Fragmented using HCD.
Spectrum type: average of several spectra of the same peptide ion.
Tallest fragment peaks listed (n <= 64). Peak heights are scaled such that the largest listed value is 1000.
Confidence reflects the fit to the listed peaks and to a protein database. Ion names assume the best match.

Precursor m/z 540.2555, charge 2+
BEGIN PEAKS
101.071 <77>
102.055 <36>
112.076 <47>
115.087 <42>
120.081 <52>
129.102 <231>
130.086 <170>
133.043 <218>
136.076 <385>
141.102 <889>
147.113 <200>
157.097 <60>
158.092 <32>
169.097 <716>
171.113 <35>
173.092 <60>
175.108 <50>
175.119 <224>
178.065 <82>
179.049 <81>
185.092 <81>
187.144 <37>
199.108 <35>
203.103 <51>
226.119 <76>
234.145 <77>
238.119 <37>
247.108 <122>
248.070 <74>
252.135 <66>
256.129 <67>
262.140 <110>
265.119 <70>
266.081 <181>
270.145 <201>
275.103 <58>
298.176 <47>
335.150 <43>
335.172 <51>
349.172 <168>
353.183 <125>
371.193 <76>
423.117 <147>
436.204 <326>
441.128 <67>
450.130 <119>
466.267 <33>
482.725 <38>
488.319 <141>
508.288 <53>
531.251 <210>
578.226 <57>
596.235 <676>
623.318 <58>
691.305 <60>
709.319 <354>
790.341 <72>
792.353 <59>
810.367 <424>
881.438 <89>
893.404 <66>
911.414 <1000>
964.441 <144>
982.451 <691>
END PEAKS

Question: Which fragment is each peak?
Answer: {"y1 +K": 147.113, "y2 +D": 262.140, "y3 +S": 349.172, "y4 +S": 436.204, "y5 +C[Carbamidomethyl]": 596.235, "y6 +I": 709.319, "y7 +T": 810.367, "y8 +T": 911.414, "y9 +A": 982.451, "b2 +PA": 169.097, "b3 +T": 270.145, "b4 +T": 371.193, "y1-H2O": 129.102, "y1-NH3": 130.086, "y5-H2O": 578.226, "y6-H2O": 691.305, "y7-H2O": 792.353, "y8-H2O": 893.404, "y9-H2O": 964.441, "y9-H2O++": 482.725, "b3-H2O": 252.135, "b4-H2O": 353.183, "b5-H2O": 466.267, "a2": 141.102, "precursor-H2O++": 531.251, "int(AT)": 173.092, "int(TT-CO)": 175.108, "int(TT-H2O)": 185.092, "int(TT)": 203.103, "int(C[Carbamidomethyl]S)": 248.070, "int(C[Carbamidomethyl]SSD)": 450.130, "C(cam) immonium": 133.043}

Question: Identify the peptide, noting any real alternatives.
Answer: PATTIC[Carbamidomethyl]SSDK
Confidence: confident, 99%

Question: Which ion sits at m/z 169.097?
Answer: m/z 169.097: b2, the first 2 residues (PA), charge 1+.

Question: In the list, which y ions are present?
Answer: y1, y2, y3, y4, y5, y6, y7, y8 and y9.